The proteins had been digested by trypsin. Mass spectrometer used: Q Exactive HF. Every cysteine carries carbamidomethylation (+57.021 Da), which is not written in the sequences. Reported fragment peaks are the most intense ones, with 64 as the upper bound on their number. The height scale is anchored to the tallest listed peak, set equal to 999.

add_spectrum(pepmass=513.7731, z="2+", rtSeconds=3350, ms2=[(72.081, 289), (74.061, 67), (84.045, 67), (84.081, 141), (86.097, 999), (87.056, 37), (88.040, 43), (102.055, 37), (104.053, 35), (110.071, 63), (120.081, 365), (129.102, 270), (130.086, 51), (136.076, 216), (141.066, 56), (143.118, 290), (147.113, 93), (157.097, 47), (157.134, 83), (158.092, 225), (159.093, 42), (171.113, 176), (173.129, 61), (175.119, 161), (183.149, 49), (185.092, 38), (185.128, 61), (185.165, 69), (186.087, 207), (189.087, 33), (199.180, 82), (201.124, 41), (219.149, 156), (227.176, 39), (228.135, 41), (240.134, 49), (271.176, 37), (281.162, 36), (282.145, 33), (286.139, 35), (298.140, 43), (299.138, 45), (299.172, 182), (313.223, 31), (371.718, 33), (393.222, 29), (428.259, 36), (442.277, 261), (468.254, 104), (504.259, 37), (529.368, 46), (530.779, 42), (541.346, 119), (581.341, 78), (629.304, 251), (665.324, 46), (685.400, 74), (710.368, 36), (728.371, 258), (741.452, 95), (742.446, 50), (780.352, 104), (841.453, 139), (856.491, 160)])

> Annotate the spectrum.
y1 at 175.119; y5 at 629.304; y6 at 728.371; y7 at 841.453; b2 at 186.087; b3 at 299.172; y6-H2O at 710.368; b3-H2O at 281.162; b3-NH3 at 282.145; a1 at 87.056; a2 at 158.092; a3 at 271.176; internal-AL-CO at 157.134; internal-AL at 185.128; imm(V) at 72.081; imm(L/I) at 86.097; imm(F) at 120.081; imm(Y) at 136.076

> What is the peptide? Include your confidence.
NALVSFGYR
Estimated probability: 0.99
Lower-ranked matches: none
Probably co-isolated: AVDSLVPIGR (2+, m/z 513.80): b2 at 171.113; b3 at 286.139; y4 at 442.277; y5 at 541.346; y8 at 856.491